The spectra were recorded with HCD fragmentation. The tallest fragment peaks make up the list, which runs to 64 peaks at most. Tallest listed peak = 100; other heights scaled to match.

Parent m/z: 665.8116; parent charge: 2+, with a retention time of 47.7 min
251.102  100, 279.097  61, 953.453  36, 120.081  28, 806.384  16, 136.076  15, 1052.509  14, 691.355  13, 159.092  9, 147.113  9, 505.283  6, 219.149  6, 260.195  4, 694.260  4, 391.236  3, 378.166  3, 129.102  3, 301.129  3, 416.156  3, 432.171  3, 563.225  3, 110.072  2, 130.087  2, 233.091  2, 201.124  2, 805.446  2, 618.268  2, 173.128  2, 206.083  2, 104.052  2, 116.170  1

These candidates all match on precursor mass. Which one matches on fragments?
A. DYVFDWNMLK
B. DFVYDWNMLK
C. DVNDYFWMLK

A

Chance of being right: 0.99
Peak labels:
147.113: y1
260.195: y2
391.236: y3
505.283: y4
691.355: y5
806.384: y6
953.453: y7
1052.509: y8
279.097: b2
378.166: b3
129.102: y1-H2O
130.087: y1-NH3
251.102: a2
301.129: int WN
416.156: int DWN
432.171: int WNM
563.225: int FDWN
104.052: imm. M
120.081: imm. F
136.076: imm. Y
159.092: imm. W